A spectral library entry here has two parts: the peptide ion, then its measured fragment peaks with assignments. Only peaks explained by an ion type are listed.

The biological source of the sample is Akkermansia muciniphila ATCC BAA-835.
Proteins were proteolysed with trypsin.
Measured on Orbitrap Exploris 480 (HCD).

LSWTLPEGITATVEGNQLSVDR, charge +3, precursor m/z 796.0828
    159.091 : 244 (Imm-W)
    173.128 : 100 (a2)
    175.119 : 168 (y1)
    201.123 : 133 (b2)
    284.125 : 124 (int PEG)
    290.148 : 104 (y2)
    435.719 : 119 (y8-H2O++)
    470.240 : 248 (b4-H2O)
    476.246 : 325 (y4)
    488.250 : 168 (b4)
    498.254 : 87 (int PEGIT)
    583.327 : 157 (b5-H2O)
    589.330 : 225 (y5)
    601.331 : 111 (b5)
    717.384 : 83 (y6)
    831.440 : 196 (y7)
    870.434 : 406 (y8-H2O)
    884.449 : 150 (b8)
    888.453 : 604 (y8)
    893.455 : 142 (y17++)
    1000.479 : 99 (y9-NH3)
    1017.499 : 1000 (y9)
    1116.568 : 403 (y10)
    1217.614 : 192 (y11)
    1288.660 : 114 (y12)
    1389.709 : 105 (y13)
Probability correct: 99%

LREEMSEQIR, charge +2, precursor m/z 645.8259
    112.087 : 81 (Imm-R-NH3)
    158.092 : 143 (y1-NH3)
    175.119 : 1000 (y1)
    253.166 : 302 (b2-NH3)
    270.191 : 131 (b2)
    271.176 : 121 (y2-NH3)
    288.203 : 777 (y2)
    382.211 : 81 (b3-NH3)
    416.259 : 218 (y3)
    528.277 : 119 (b4)
    580.770 : 178 (y9-NH3++)
    589.285 : 103 (y9++)
    632.334 : 159 (y5)
    637.317 : 391 (prec-NH3++)
    659.318 : 117 (b5)
    746.350 : 105 (b6)
    763.377 : 308 (y6)
    847.401 : 78 (a7)
    875.392 : 389 (b7)
    892.422 : 213 (y7)
    1003.450 : 465 (b8)
    1021.460 : 643 (y8)
    1088.541 : 228 (a9)
    1116.535 : 242 (b9)
    1160.538 : 156 (y9-NH3)
Probability correct: 99%

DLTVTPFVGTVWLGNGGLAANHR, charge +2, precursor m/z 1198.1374
    175.119 : 235 (y1)
    201.123 : 391 (a2)
    229.118 : 238 (b2)
    245.129 : 176 (int PF)
    302.172 : 268 (a3)
    312.152 : 573 (b3-H2O)
    330.166 : 646 (b3)
    344.197 : 132 (int PFV)
    346.175 : 132 (int TPF)
    411.224 : 720 (b4-H2O)
    426.221 : 164 (y3)
    429.235 : 239 (b4)
    445.246 : 123 (int VTPF)
    497.258 : 177 (y4)
    512.272 : 353 (b5-H2O)
    530.283 : 555 (b5)
    568.295 : 212 (y5)
    795.425 : 213 (y8)
    855.467 : 147 (b8-H2O)
    873.470 : 140 (b8)
    909.464 : 173 (y9)
    924.984 : 164 (y18-NH3++)
    933.495 : 794 (y18++)
    966.487 : 930 (y10)
    975.508 : 134 (y19-NH3++)
    984.017 : 251 (y19++)
    984.518 : 414 (y19++ isotope)
    1079.573 : 487 (y11)
    1112.602 : 144 (b11-H2O)
    1189.616 : 344 (prec-NH3++)
    1265.652 : 1000 (y12)
    1364.716 : 322 (y13)
    1465.771 : 159 (y14)
    1522.789 : 862 (y15)
    1621.868 : 150 (y16)
    1865.983 : 581 (y18)
Probability correct: 90%

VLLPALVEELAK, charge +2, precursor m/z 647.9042
    129.102 : 26 (y1-H2O)
    130.086 : 11 (y1-NH3)
    141.102 : 65 (int PA-CO)
    147.113 : 22 (y1)
    169.097 : 123 (int PA)
    183.149 : 23 (int LP-CO)
    185.165 : 352 (a2)
    211.144 : 20 (int LP)
    213.160 : 798 (b2)
    218.150 : 17 (y2)
    282.181 : 89 (int LPA)
    326.243 : 71 (b3)
    331.234 : 21 (y3)
    358.160 : 10 (int VEE)
    381.249 : 60 (int PALV)
    395.266 : 14 (int LLPA)
    460.277 : 46 (y4)
    471.243 : 13 (int LVEE)
    485.284 : 688 (y9++)
    494.334 : 21 (b5)
    510.292 : 35 (int PALVE)
    541.825 : 117 (y10++)
    589.318 : 99 (y5)
    639.332 : 84 (int PALVEE)
    688.386 : 160 (y6)
    801.471 : 219 (y7)
    872.508 : 191 (y8)
    951.558 : 15 (y9-H2O)
    969.561 : 1000 (y9)
    1082.645 : 151 (y10)
    1195.733 : 17 (y11)
Probability correct: 99%